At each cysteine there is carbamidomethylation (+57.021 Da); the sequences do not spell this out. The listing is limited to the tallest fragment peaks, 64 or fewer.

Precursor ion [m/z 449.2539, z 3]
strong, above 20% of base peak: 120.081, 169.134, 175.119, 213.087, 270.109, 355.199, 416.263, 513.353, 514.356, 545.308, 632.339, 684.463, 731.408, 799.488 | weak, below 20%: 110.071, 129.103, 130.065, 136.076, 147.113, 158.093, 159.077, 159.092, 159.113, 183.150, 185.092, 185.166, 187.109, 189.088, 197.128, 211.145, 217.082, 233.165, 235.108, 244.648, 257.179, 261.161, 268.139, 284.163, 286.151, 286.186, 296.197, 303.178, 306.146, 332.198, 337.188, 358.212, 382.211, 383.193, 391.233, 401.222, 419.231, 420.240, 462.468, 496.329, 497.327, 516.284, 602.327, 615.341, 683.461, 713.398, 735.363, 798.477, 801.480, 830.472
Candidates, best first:
1. LFASPVVSELQR (confidence 99%)
Modifications: none; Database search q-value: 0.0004; Protein: Alpha-2-macroglobulin (LOC113922167, A0A6J2D0A8); Location: 705-716
Identified fragments: immonium F (120.081), y1-NH3 (158.093), y1 (175.119), a2 (233.165), b2 (261.161), internal SPV (284.163), y2-NH3 (286.151), internal PVV (296.197), y2 (303.178), internal FAS (306.146), b3 (332.198), internal ASPV (355.199), a4 (391.233), b4-H2O (401.222), y3 (416.263), b4 (419.231), b5 (516.284), y4 (545.308), y5 (632.339), y6-H2O (713.398), y6 (731.408), y7 (830.472)

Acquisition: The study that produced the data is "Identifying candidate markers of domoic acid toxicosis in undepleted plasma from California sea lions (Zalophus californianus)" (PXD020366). Sample species: Zalophus californianus. Protease: trypsin. The instrument used was Orbitrap Fusion Lumos.